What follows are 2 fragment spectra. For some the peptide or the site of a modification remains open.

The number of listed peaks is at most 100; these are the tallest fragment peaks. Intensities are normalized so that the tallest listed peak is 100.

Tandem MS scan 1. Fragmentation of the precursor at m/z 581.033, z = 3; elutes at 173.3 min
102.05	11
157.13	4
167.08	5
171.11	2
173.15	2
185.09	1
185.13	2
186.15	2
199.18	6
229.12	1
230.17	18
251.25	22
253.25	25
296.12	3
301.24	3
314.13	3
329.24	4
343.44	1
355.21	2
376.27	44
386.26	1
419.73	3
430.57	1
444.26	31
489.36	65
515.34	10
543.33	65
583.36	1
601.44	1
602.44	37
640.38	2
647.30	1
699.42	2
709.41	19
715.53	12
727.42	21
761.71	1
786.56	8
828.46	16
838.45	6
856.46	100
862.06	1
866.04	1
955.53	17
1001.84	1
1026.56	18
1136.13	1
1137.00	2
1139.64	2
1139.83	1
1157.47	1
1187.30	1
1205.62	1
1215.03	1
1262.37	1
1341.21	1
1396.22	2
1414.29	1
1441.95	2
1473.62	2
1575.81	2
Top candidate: [TMT6plex]-VDVPSEVALLIK[TMT6plex]
Posterior probability: 0.75
Assigned peaks:
- immonium E, 102.05
- int(AL-CO), 157.13
- int(PS-H2O), 167.08
- int(VA), 171.11
- int(PS), 185.09
- int(AL), 185.13
- int(EV), 229.12
- intact tag, 230.17
- int(PSE-H2O), 296.12
- a1, 301.24
- int(PSE), 314.13
- b1, 329.24
- y1, 376.27
- b2, 444.26
- y2, 489.36
- a3, 515.34
- b3, 543.33
- y3, 602.44
- b4, 640.38
- a5, 699.42
- b5-H2O, 709.41
- y4, 715.53
- b5, 727.42
- y5, 786.56
- a6, 828.46
- b6-H2O, 838.45
- b6, 856.46
- b7, 955.53
- b8, 1026.56
- b9, 1139.64

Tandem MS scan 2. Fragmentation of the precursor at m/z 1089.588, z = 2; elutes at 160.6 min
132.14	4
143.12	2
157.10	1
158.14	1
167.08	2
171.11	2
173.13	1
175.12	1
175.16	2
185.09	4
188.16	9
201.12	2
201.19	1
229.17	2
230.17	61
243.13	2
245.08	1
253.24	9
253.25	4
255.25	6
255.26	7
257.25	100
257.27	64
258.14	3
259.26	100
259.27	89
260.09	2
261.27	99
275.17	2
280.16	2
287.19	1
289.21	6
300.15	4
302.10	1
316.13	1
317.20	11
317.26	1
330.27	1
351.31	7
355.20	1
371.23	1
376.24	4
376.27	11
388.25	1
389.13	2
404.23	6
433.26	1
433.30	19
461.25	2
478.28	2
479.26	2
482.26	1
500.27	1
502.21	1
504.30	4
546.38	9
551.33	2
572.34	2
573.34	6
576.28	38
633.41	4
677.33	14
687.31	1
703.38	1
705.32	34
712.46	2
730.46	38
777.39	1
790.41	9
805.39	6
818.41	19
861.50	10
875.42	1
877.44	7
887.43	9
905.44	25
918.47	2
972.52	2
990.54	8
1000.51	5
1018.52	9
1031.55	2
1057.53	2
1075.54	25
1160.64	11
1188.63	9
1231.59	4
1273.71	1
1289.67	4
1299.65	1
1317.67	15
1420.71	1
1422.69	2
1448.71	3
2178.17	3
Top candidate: [TMT6plex]-SGSDELSLGLEMPSLGK[TMT6plex]
Posterior probability: 0.75
Assigned peaks:
- intact tag, 230.17
- int(SLG), 258.14
- int(GSD), 260.09
- a1, 289.21
- int(GLE), 300.15
- int(MPS), 316.13
- b1, 317.20
- int(PSLG), 355.20
- int(LSLG), 371.23
- y1, 376.27
- int(GSDE), 389.13
- a3, 433.26
- y2, 433.30
- b3, 461.25
- y3, 546.38
- b4, 576.28
- y4, 633.41
- a5, 677.33
- b5-H2O, 687.31
- b5, 705.32
- y5-H2O, 712.46
- y5, 730.46
- a6, 790.41
- b6, 818.41
- y6, 861.50
- a7, 877.44
- b7-H2O, 887.43
- b7, 905.44
- y7, 990.54
- b8-H2O, 1000.51
- b8, 1018.52
- b9-H2O, 1057.53
- b9, 1075.54
- a10, 1160.64
- b10, 1188.63
- a11, 1289.67
- b11-H2O, 1299.65
- b11, 1317.67
- a12, 1420.71
- b12, 1448.71
- precursor, 2178.17

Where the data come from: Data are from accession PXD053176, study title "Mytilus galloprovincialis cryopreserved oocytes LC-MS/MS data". This one is from Mytilus galloprovincialis. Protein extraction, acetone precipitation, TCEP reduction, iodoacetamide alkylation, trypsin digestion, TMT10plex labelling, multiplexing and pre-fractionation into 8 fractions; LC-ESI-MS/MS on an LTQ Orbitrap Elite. Recorded for this sample: material: oocytes; multiplexed conditions: seawater control, DMSO 1.5 M, ethylene glycol 1.5 M, each cryoprotectant with flash freezing or monitored slow freezing; fraction: 5. Proteins were digested with trypsin. The experiment used LTQ Orbitrap Elite as its mass spectrometer.